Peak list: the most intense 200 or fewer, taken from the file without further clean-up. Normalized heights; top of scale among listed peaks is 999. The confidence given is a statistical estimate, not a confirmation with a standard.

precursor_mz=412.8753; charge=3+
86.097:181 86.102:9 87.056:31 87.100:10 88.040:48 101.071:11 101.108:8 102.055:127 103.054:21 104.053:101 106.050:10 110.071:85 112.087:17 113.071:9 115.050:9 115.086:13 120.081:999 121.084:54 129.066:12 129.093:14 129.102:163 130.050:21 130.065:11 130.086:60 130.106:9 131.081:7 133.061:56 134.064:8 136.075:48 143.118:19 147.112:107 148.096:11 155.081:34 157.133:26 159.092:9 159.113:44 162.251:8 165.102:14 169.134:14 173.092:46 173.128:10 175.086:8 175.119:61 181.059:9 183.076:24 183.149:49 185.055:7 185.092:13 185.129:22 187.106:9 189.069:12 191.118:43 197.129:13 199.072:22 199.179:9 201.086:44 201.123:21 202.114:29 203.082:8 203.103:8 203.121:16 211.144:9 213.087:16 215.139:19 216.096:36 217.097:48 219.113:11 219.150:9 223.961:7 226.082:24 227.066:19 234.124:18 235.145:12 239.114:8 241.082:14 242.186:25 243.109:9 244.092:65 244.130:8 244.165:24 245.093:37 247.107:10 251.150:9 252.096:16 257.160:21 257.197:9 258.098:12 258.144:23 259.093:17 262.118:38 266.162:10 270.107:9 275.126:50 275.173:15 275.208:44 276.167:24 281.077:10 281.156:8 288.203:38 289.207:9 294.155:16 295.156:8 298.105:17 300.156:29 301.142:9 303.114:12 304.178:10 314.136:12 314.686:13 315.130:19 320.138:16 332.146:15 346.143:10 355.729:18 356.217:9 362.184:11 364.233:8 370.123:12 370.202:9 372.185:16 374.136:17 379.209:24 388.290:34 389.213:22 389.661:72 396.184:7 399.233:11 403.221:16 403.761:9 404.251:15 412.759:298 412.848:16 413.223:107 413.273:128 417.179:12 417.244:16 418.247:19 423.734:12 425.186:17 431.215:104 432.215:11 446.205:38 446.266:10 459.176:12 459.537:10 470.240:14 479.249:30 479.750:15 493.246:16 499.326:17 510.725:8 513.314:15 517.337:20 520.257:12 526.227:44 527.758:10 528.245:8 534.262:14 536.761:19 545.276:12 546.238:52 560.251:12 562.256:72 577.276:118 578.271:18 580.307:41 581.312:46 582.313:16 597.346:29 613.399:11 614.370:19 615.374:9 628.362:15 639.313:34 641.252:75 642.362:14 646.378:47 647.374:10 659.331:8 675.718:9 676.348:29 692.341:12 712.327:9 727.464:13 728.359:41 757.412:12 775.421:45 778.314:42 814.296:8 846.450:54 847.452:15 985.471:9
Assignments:
  147.11 y1
  275.21 y2
  388.29 y3
  517.34 y4
  646.38 y5
  775.42 y6
  846.45 y7
  423.73 y7^2+
  545.28 y9^2+
  262.12 b2
  129.10 y1-H2O
  130.09 y1-NH3
  257.20 y2-H2O
  499.33 y4-H2O
  628.36 y5-H2O
  314.69 y5-H2O^2+
  757.41 y6-H2O
  379.21 y6-H2O^2+
  479.25 y8-H2O^2+
  374.14 b3-NH3
  234.12 a2
  315.13 internal NEA
  86.10 L/I immonium
  87.06 N immonium
  101.11 K immonium
  102.06 E immonium
  120.08 F immonium
  87.10 L/I immonium 13C
  121.08 F immonium 13C
  479.75 y8-H2O^2+ 13C
  847.45 y7 13C
Proposed sequence: FNEAEEELKK
Match probability: 0.99
Formula: C54H85N13O20
Calculated mass: 1235.6034 Da
Precursor error: +0.6 ppm
Intensity explained: 36%
Bond coverage: 9 of 9
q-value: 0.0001
Residues whose order the peaks leave open: none

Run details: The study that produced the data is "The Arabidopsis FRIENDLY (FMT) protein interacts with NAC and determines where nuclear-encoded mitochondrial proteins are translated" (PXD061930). Sample from Arabidopsis thaliana. The study asks which proteins are near the Arabidopsis FRIENDLY (FMT) protein during translation, using TurboID proximity labelling. Seedlings expressing Turbo-FMT or the Turbo-YFP control were labelled with biotin, with or without prior cycloheximide to block translation. Biotinylated proteins were purified and identified by LC-MS/MS. Proteins were digested with trypsin. The spectra were recorded on Q Exactive Plus.